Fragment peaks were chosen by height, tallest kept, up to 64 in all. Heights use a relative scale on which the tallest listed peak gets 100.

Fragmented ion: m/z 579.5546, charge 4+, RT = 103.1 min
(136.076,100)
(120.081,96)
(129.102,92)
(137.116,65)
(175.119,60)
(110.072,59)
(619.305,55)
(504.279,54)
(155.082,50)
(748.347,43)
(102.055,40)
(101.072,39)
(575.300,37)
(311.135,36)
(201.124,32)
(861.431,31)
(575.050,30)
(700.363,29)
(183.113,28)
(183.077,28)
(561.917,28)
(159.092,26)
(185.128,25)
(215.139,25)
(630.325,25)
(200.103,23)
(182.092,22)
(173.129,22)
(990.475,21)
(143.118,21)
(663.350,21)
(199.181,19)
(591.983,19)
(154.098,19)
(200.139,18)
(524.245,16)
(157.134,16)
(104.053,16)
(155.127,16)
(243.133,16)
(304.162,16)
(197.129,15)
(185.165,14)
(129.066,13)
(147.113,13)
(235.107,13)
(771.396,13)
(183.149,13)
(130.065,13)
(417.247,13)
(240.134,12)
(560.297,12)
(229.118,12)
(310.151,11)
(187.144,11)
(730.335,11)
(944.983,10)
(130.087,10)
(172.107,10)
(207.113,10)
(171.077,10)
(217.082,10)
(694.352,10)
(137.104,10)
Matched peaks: 175.119 y1 +R, 304.162 y2 +E, 417.247 y3 +L, 504.279 y4 +S, 619.305 y5 +D, 748.347 y6 +E, 861.431 y7 +L, 990.475 y8 +E, 591.983 y14³⁺, 944.983 y15²⁺ +D, 630.325 y15³⁺, 200.103 b2 +QA, 730.335 y6-H2O, 182.092 b2-H2O, 183.077 b2-NH3, 311.135 b3-NH3, 524.245 b5-H2O, 101.072 a1, 172.107 a2, 575.050 precursor-H2O⁴⁺, 575.300 precursor-NH3⁴⁺, 102.055 immonium E
Interpretation: QAQVDLEREKKELEDSLER (high, 99%)
Modifications: none; Theoretical neutral mass: 2314.1765 Da; Mass error: +5.5 ppm; Explained intensity: 38%; Bond coverage: 11 of 18; Protein match: Huntingtin-interacting protein 1 (HIP1, O00291); Observed mass: 2314.189 Da; Order not shown by the fragments: Q1-A2, Q3-V4, L6-K11

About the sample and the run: The sample under study is from Homo sapiens. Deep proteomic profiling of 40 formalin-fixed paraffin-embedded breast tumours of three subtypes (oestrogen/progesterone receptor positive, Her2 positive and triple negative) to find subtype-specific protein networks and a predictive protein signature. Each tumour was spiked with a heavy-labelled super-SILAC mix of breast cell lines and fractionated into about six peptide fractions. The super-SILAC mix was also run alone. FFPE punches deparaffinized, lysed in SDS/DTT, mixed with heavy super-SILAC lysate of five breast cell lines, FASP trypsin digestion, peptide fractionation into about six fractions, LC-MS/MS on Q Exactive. The protein sample was treated with trypsin for digestion. The fragmentation method was HCD.